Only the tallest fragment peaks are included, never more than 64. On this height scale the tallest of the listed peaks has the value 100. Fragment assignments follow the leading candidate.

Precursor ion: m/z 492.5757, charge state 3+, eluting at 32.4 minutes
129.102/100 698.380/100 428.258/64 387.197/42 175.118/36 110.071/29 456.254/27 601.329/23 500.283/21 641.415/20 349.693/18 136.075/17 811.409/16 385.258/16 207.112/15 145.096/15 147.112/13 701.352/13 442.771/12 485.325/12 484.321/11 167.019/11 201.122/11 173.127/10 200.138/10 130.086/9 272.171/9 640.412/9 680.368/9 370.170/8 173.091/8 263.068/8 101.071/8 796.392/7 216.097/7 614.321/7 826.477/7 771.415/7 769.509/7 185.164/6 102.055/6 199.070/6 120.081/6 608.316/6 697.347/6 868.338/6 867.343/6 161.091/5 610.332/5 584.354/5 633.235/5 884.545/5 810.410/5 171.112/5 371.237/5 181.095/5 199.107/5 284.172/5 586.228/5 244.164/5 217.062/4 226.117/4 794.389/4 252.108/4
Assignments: y1 175.118, y3 387.197, y4 500.283, y5 601.329, y6 698.380, y6^2 349.693, y7 826.477, y3-NH3 370.170, y6-H2O 680.368
Leading candidate: M[Oxidation]NDTTAKPTLPDR (confidence 0.99)
Monoisotopic mass: 1474.7086 Da | Error: -2.2 ppm | Share of listed intensity explained: 29% | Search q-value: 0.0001 | Residues whose order the peaks leave open: M1-A6, P11-D12

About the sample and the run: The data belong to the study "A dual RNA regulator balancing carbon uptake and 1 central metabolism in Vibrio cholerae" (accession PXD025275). Biological source: Vibrio cholerae O1 biovar El Tor str. N16961. Recorded for this sample: material: cell lysate immunoprecipitate; genotype: wild type with SPA-tagged vcdP over-expression plasmid; treatment: anti-FLAG pull-down; medium: LB; time: mid-log phase. Digestion was done with trypsin. Recorded with HCD fragmentation (instrument: Q Exactive Plus).